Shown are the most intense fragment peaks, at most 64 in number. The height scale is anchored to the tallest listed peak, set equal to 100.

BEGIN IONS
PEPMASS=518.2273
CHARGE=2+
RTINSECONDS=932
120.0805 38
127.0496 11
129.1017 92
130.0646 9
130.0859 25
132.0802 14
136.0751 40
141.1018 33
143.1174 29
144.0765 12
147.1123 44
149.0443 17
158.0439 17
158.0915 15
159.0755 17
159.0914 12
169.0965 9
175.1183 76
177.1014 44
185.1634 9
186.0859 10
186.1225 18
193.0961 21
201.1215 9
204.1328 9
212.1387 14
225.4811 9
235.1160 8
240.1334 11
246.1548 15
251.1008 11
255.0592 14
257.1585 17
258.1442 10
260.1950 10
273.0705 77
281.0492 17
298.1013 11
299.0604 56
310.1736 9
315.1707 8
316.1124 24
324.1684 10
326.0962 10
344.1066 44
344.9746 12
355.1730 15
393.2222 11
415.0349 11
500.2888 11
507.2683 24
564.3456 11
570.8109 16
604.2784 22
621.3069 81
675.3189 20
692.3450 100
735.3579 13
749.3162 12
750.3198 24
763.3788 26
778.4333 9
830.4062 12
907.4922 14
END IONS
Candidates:
1. (+27.99)-EDAANNFAR (90%)
Modifications: formylation on the N-terminus
Molecular formula: C42H62N14O17
Theoretical neutral mass: 1034.4417 Da
Mass error: -1.6 ppm
Bonds covered: 8 of 8
Order taken from the database: none
Matched peaks:
mz,ion
692.3450,y6
621.3069,y5
273.0705,b2
175.1183,y1
344.1066,b3
120.0805,F immonium
763.3788,y7
316.1124,a3
507.2683,y4
604.2784,y5-NH3
675.3189,y6-NH3
158.0439,b1
158.0915,y1-NH3
246.1548,y2
255.0592,b2-H2O
393.2222,y3
186.0859,internal AN
326.0962,b3-H2O

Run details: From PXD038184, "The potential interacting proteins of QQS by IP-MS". The specimen is from Arabidopsis thaliana. The digesting enzyme was trypsin. Measured on LTQ (HCD).